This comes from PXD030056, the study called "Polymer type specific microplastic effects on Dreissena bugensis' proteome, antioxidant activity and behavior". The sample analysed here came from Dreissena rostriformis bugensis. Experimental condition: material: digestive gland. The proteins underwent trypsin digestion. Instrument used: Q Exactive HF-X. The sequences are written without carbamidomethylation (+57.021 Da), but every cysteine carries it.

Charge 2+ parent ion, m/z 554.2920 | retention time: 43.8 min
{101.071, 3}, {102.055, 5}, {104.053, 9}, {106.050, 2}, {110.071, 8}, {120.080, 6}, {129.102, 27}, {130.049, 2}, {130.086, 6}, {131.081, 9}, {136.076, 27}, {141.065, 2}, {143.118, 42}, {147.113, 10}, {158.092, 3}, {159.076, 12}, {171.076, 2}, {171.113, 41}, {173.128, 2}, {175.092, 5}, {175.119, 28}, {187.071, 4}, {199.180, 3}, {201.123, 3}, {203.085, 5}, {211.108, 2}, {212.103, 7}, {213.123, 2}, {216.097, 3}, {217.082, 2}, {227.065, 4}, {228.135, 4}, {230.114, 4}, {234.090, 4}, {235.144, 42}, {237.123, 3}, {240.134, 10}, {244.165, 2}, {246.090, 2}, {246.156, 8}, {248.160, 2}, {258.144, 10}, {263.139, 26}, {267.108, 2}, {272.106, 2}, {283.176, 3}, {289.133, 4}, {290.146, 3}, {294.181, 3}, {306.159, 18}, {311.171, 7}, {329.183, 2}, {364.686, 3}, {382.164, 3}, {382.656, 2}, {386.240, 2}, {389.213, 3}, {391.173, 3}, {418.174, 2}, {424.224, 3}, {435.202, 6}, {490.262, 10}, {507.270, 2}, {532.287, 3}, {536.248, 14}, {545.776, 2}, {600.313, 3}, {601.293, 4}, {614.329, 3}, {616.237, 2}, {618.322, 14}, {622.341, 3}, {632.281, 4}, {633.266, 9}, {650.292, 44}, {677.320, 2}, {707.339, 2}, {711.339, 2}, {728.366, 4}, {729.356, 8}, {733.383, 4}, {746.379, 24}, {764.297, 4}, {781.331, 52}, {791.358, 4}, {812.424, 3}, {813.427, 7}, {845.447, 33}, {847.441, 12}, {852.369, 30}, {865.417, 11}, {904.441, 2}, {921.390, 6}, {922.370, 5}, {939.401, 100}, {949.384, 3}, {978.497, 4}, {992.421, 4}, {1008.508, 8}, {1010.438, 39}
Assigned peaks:
y1 175.119
y2 290.146
y3 389.213
y6 746.379
y7 845.447
y8 1008.508
b2 263.139
b4 490.262
b5 618.322
y1-NH3 158.092
y4-NH3(2+) 237.123
y6-H2O 728.366
y6-NH3 729.356
y6-H2O(2+) 364.686
b5-H2O 600.313
b5-NH3 601.293
a2 235.144
precursor-NH3(2+) 545.776
immonium Q 101.071
immonium Y 136.076
Suggested sequence: VYVQQTVDR [very high]
PTMs: none
Molecular formula: C48H78N14O16
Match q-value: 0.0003
Observed mass: 1106.569 Da
Order taken from the database: none
Probably co-isolated: VASAMNTEMR (2+, m/z 555.26): b2 171.113, b3 258.144, y2 306.159, b4 329.183, y3 435.202, y4 536.248, y5 650.292, y6 781.331, y7 852.369, y8 939.401, y9 1010.438